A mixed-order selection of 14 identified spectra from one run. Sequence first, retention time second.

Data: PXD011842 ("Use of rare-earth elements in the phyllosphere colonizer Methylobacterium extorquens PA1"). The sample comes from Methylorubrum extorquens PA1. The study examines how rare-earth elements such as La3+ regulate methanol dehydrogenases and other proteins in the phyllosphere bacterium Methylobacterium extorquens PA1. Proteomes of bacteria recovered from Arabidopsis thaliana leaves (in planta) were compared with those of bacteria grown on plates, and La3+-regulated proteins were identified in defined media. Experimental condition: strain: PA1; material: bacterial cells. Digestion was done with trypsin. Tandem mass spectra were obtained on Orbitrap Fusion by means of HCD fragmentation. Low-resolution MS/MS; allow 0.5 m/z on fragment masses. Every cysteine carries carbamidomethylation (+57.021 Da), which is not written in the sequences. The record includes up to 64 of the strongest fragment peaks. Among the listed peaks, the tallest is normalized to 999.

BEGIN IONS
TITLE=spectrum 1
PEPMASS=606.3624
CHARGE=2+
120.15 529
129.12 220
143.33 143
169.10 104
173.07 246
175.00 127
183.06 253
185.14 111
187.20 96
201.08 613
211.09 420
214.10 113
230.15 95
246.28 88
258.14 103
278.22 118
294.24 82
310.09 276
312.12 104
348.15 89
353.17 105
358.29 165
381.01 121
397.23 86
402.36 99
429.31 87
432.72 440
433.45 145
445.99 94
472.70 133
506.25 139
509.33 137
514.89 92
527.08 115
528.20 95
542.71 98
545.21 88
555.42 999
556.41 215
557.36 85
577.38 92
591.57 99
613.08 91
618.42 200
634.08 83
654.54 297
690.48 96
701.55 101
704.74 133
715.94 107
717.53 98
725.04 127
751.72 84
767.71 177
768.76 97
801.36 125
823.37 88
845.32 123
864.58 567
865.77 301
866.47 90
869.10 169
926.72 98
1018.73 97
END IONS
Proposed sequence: AEFPLVPVLAR, probability 0.99
Assigned peaks: 120.15 is Imm-F, 173.07 is a(2)+, 175.00 is y(1)+, 183.06 is b(2)-H2O+, 201.08 is b(2)+, 246.28 is y(2)+, 278.22 is y(5)++, 348.15 is b(3)+, 432.72 is y(8)++, 555.42 is y(5)+, 556.41 is y(5)+ isotope, 654.54 is y(6)+, 767.71 is y(7)+, 768.76 is y(7)+ isotope, 864.58 is y(8)+, 865.77 is y(8)+ isotope
RT (min): 83.0

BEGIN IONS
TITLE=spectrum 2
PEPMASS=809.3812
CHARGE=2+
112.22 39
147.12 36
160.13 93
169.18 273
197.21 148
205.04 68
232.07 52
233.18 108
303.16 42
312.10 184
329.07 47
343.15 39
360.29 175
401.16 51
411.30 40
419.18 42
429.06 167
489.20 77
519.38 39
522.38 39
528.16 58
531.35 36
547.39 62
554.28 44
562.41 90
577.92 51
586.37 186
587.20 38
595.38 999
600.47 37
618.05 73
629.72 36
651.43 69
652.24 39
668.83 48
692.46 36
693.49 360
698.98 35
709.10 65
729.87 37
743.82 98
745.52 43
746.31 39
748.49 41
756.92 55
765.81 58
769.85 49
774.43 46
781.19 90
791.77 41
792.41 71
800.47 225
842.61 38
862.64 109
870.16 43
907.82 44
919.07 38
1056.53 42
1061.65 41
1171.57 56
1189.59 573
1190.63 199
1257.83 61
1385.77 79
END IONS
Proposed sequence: MTPVPDDTQASDGRK, probability 0.99
Assigned peaks: 147.12 is y(1)+, 233.18 is b(2)+, 303.16 is y(2)+, 312.10 is b(3)-H2O+, 360.29 is y(3)+, 411.30 is b(4)-H2O+, 562.41 is y(5)+, 586.37 is y(11)-H2O++, 595.38 is y(11)++, 693.49 is y(13)++, 743.82 is y(14)++, 800.47 is prec-H2O++, 862.64 is y(8)+, 1056.53 is b(10)+, 1171.57 is y(11)-H2O+, 1189.59 is y(11)+, 1190.63 is y(11)+ isotope, 1385.77 is y(13)+
RT (min): 23.2

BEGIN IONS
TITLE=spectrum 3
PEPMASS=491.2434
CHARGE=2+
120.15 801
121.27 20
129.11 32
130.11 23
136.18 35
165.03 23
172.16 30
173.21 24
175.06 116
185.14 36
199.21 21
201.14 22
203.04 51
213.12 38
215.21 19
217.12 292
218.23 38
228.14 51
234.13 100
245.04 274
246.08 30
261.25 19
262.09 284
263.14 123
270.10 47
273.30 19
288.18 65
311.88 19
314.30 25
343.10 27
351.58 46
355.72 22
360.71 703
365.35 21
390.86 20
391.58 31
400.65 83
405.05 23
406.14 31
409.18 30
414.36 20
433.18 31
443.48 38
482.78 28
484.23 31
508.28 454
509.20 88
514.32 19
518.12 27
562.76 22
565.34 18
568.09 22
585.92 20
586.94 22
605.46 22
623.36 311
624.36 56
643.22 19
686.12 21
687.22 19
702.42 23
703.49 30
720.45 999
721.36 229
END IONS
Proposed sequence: FNPDGYIR, probability 0.99
Assigned peaks: 175.06 is y(1)+, 234.13 is a(2)+, 245.04 is b(2)-NH3+, 262.09 is b(2)+, 288.18 is y(2)+, 360.71 is y(6)++, 508.28 is y(4)+, 509.20 is y(4)+ isotope, 623.36 is y(5)+, 624.36 is y(5)+ isotope, 702.42 is y(6)-H2O+, 720.45 is y(6)+, 721.36 is y(6)+ isotope
RT (min): 44.0

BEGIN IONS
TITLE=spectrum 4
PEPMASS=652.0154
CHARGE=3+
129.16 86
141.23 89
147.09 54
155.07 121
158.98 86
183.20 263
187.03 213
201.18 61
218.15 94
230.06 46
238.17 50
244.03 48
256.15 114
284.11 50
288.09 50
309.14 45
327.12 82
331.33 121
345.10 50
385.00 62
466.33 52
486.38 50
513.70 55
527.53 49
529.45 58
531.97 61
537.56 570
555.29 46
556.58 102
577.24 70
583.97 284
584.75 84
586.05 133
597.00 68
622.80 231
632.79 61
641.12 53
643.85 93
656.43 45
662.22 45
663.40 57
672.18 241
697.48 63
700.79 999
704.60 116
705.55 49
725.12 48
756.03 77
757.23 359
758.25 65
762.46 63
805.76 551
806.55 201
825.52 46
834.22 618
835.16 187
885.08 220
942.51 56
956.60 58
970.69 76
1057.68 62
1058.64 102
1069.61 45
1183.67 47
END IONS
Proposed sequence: ADTGPIGGDLSHEFIILAK, probability 0.99
Assigned peaks: 129.16 is y(1)-H2O+, 147.09 is y(1)+, 158.98 is a(2)+, 187.03 is b(2)+, 201.18 is y(2)-NH3+, 218.15 is y(2)+, 288.09 is b(3)+, 327.12 is b(4)-H2O+, 331.33 is y(3)+, 345.10 is b(4)+, 529.45 is y(9)++, 537.56 is y(15)+++, 555.29 is b(6)+, 556.58 is y(16)+++, 586.05 is y(10)++, 643.85 is y(11)++, 672.18 is y(12)++, 700.79 is y(13)++, 704.60 is y(6)+, 705.55 is y(6)+ isotope, 756.03 is b(15)++, 757.23 is y(14)++, 805.76 is y(15)++, 834.22 is y(16)++, 970.69 is y(8)+, 1057.68 is y(9)+
RT (min): 81.2

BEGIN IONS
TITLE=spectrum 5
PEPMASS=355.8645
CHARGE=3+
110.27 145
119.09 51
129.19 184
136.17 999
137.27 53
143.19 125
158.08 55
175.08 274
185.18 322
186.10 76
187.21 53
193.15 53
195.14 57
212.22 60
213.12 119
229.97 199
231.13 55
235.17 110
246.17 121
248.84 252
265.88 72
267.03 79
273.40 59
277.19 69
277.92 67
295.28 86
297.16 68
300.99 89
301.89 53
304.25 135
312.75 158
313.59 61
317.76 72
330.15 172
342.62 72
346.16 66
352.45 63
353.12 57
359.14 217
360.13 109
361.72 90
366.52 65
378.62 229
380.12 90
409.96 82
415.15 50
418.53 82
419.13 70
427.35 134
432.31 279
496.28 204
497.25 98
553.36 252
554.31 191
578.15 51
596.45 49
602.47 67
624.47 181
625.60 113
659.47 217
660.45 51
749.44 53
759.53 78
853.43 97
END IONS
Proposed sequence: LVDNAGHLAR, probability 0.99
Assigned peaks: 158.08 is y(1)-NH3+, 175.08 is y(1)+, 185.18 is a(2)+, 195.14 is b(2)-H2O+, 213.12 is b(2)+, 246.17 is y(2)+, 312.75 is y(6)++, 359.14 is y(3)+, 427.35 is y(8)++, 496.28 is y(4)+, 553.36 is y(5)+, 624.47 is y(6)+, 853.43 is y(8)+
RT (min): 18.2

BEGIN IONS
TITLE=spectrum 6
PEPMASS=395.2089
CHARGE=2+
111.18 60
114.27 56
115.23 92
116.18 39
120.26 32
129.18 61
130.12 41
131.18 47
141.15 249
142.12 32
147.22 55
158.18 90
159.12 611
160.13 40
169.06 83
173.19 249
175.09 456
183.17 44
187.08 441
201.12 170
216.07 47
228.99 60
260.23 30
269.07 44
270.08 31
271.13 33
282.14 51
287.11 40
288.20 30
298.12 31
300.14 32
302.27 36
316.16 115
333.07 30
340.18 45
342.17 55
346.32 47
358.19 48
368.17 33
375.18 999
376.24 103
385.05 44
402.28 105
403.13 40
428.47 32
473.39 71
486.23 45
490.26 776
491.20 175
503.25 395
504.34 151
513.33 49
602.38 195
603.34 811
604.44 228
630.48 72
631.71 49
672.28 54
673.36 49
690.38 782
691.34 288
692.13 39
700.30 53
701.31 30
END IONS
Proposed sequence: VSLDAER, probability 0.99
Assigned peaks: 158.18 is y(1)-NH3+, 159.12 is a(2)+, 169.06 is b(2)-H2O+, 175.09 is y(1)+, 187.08 is b(2)+, 282.14 is b(3)-H2O+, 287.11 is y(2)-NH3+, 300.14 is b(3)+, 358.19 is y(3)-NH3+, 375.18 is y(3)+, 376.24 is y(3)+ isotope, 486.23 is b(5)+, 490.26 is y(4)+, 491.20 is y(4)+ isotope, 603.34 is y(5)+, 604.44 is y(5)+ isotope, 690.38 is y(6)+, 691.34 is y(6)+ isotope
RT (min): 21.2

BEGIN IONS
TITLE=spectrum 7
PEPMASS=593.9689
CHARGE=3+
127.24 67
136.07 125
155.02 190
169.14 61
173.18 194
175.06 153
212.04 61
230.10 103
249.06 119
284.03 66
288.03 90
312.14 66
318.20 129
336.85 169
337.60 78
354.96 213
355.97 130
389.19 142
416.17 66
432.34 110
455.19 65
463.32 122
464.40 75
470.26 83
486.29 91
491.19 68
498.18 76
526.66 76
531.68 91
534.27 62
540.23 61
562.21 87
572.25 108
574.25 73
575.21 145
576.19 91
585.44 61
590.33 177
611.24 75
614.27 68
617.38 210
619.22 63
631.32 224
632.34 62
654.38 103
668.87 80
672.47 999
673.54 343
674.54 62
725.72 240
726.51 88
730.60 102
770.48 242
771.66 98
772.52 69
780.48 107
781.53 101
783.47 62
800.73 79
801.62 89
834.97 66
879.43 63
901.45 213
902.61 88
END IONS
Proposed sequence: GPYPAMYVTQPWTIR, probability 0.99
Assigned peaks: 136.07 is Imm-Y, 155.02 is b(2)+, 175.06 is y(1)+, 288.03 is y(2)+, 318.20 is b(3)+, 336.85 is y(5)++, 389.19 is y(3)+, 486.29 is b(5)+, 575.21 is y(4)+, 617.38 is b(6)+, 654.38 is y(5)-H2O+, 672.47 is y(5)+, 673.54 is y(5)+ isotope, 780.48 is b(7)+, 783.47 is y(6)-NH3+, 879.43 is b(8)+, 901.45 is y(7)+, 902.61 is y(7)+ isotope
RT (min): 80.8

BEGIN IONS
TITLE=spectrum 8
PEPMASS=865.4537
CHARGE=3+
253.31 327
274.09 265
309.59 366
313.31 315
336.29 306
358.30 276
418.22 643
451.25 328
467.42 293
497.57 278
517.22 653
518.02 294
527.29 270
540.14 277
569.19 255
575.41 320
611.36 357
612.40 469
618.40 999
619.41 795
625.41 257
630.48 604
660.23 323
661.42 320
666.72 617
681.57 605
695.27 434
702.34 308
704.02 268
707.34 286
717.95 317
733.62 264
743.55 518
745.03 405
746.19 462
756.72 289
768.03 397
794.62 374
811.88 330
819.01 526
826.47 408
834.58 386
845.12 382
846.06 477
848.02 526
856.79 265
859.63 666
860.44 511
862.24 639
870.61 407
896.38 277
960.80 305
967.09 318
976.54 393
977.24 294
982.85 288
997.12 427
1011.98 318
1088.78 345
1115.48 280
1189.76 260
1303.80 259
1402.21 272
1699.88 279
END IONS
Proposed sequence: AIHQPAPPYTDQSTESQILVTGIK, probability 0.99
Assigned peaks: 274.09 is b(5)++, 358.30 is b(7)++, 418.22 is y(4)+, 618.40 is b(6)+, 630.48 is y(6)+, 660.23 is b(12)++, 702.34 is y(13)++, 704.02 is b(13)++, 743.55 is y(7)+, 819.01 is b(15)++, 859.63 is prec-H2O+++, 862.24 is b(16)++, 982.85 is b(18)++
RT (min): 62.2

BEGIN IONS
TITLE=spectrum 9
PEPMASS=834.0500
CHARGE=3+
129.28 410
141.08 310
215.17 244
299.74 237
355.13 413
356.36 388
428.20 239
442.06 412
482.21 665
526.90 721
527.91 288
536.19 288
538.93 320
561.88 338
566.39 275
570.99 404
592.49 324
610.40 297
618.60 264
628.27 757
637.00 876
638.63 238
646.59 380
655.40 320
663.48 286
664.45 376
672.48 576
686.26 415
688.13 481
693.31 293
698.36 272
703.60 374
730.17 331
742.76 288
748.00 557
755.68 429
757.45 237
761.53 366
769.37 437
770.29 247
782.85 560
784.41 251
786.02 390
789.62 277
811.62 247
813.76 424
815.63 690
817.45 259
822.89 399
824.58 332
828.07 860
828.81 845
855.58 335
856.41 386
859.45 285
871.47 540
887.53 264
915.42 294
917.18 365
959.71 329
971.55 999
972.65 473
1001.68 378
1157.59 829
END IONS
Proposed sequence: QALRDATDKASDAWDSASEYGSR, probability 0.99
Assigned peaks: 482.21 is y(4)+, 536.19 is b(10)++, 566.39 is b(5)-H2O+, 637.00 is b(12)++, 655.40 is b(6)+, 663.48 is b(13)-H2O++ or y(12)-H2O++, 672.48 is y(12)++ or b(13)++, 698.36 is y(6)+, 730.17 is y(20)+++, 769.37 is y(7)+, 770.29 is y(7)+ isotope, 815.63 is y(15)++, 822.89 is b(15)++, 828.07 is prec-H2O+++, 856.41 is y(8)+, 871.47 is b(8)+, 971.55 is y(9)+, 972.65 is y(9)+ isotope, 1157.59 is y(10)+ or b(11)+
RT (min): 49.0

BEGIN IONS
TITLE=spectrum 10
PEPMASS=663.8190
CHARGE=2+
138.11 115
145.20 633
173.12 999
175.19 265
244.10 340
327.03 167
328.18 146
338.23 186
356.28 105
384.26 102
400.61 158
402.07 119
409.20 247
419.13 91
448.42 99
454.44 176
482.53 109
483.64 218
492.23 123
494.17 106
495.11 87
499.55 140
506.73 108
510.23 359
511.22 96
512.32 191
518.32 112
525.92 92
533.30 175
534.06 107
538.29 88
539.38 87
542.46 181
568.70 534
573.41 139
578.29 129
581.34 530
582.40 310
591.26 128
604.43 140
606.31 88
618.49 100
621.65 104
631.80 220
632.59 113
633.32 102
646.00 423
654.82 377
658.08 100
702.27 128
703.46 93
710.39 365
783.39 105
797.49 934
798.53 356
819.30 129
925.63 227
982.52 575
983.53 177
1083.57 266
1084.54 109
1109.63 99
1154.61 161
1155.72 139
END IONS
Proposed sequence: TAATGQSEATAYR, probability 0.99
Assigned peaks: 145.20 is a(2)+, 173.12 is b(2)+, 175.19 is y(1)+, 244.10 is b(3)+, 338.23 is y(2)+, 384.26 is b(5)-H2O+, 409.20 is y(3)+, 510.23 is y(4)+, 511.22 is y(4)+ isotope, 512.32 is b(6)-H2O+, 542.46 is y(10)++, 581.34 is y(5)+, 654.82 is prec-H2O++, 710.39 is y(6)+, 797.49 is y(7)+, 798.53 is y(7)+ isotope, 982.52 is y(9)+, 983.53 is y(9)+ isotope, 1083.57 is y(10)+, 1084.54 is y(10)+ isotope, 1154.61 is y(11)+, 1155.72 is y(11)+ isotope
RT (min): 18.0

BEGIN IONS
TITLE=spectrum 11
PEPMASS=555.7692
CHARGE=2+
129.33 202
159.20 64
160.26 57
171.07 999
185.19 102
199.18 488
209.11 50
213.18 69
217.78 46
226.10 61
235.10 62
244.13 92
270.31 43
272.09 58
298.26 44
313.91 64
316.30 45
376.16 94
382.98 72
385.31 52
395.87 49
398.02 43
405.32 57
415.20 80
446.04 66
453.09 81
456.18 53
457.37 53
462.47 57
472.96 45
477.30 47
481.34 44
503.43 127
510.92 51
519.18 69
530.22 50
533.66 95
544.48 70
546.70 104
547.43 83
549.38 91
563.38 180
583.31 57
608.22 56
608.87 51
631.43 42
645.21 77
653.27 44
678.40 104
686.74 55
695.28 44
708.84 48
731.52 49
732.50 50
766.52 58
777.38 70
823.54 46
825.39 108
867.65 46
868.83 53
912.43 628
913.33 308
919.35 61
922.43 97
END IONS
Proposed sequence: VVSFDDTEAK, probability 0.99
Assigned peaks: 171.07 is a(2)+, 199.18 is b(2)+, 405.32 is a(4)+, 415.20 is b(4)-H2O+, 530.22 is b(5)-H2O+, 546.70 is prec-H2O++, 563.38 is y(5)+, 678.40 is y(6)+, 825.39 is y(7)+, 912.43 is y(8)+, 913.33 is y(8)+ isotope
RT (min): 33.8

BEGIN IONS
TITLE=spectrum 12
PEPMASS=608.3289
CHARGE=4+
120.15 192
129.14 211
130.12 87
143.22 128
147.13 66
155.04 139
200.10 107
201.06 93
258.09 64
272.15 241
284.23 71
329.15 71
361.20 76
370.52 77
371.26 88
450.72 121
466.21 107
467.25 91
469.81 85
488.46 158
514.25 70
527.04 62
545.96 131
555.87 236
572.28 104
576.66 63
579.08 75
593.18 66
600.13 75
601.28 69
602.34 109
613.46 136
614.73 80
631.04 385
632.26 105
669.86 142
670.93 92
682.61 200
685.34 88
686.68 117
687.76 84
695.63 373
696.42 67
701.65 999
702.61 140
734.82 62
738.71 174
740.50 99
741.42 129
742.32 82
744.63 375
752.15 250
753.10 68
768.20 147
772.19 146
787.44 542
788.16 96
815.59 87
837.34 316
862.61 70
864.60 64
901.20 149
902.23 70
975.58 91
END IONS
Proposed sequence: AGAEGPFKGLIEGIDLTERDLTK, probability 0.99
Assigned peaks: 120.15 is Imm-F, 129.14 is b(2)+ or y(1)-H2O+, 147.13 is y(1)+, 200.10 is b(3)+, 329.15 is b(4)+, 361.20 is y(3)+, 488.46 is y(8)++, 545.96 is y(9)++, 602.34 is y(10)++ or a(7)+, 614.73 is b(13)++, 631.04 is y(11)++, 682.61 is y(18)+++, 695.63 is y(12)++, 701.65 is y(19)+++, 741.42 is b(8)-NH3+, 744.63 is y(20)+++, 752.15 is y(13)++, 768.20 is y(21)+++, 787.44 is y(22)+++ or a(9)+, 815.59 is b(9)+, 837.34 is y(15)++, 862.61 is y(7)+, 901.20 is y(16)++, 975.58 is y(8)+
RT (min): 84.5

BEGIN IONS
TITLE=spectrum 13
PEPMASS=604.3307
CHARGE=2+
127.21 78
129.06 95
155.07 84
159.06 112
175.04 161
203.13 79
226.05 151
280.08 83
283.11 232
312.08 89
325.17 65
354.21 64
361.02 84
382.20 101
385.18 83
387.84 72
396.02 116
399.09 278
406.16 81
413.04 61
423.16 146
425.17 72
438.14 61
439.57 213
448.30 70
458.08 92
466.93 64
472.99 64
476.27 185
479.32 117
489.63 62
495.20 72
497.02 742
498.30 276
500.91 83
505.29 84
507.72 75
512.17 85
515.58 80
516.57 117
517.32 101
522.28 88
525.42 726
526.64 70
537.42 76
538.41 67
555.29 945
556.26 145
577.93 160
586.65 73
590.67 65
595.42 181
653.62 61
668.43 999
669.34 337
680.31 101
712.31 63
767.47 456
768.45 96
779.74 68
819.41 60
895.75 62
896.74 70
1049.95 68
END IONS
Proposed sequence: SAGPQVLGVSHR, probability 0.99
Assigned peaks: 159.06 is b(2)+, 175.04 is y(1)+, 312.08 is y(2)+, 382.20 is y(3)-NH3+, 399.09 is y(3)+, 423.16 is b(5)-H2O+, 448.30 is y(8)++, 497.02 is y(9)++, 498.30 is y(4)+, 522.28 is b(6)-H2O+, 525.42 is y(10)++, 537.42 is y(5)-H2O+, 555.29 is y(5)+, 556.26 is y(5)+ isotope, 595.42 is prec-H2O++, 668.43 is y(6)+, 669.34 is y(6)+ isotope, 767.47 is y(7)+, 768.45 is y(7)+ isotope
RT (min): 24.8

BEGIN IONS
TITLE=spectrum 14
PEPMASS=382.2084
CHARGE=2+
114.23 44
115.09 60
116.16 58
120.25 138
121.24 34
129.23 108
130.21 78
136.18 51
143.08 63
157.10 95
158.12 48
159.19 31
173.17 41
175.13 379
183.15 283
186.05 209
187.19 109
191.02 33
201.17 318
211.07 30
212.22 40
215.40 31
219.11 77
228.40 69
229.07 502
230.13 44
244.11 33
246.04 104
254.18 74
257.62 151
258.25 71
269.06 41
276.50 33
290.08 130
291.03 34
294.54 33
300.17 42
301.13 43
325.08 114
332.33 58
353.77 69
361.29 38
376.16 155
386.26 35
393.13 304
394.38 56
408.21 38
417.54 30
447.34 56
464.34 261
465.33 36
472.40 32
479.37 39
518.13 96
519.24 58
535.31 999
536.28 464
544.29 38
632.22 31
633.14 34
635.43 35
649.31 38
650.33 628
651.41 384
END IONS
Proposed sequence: IDAAFAR, probability 0.99
Assigned peaks: 120.25 is Imm-F, 157.10 is y(1)-H2O+, 175.13 is y(1)+, 201.17 is a(2)+, 211.07 is b(2)-H2O+, 229.07 is b(2)+, 246.04 is y(2)+, 300.17 is b(3)+, 376.16 is y(3)-NH3+, 393.13 is y(3)+, 464.34 is y(4)+, 465.33 is y(4)+ isotope, 518.13 is b(5)+, 535.31 is y(5)+, 536.28 is y(5)+ isotope, 650.33 is y(6)+
RT (min): 31.1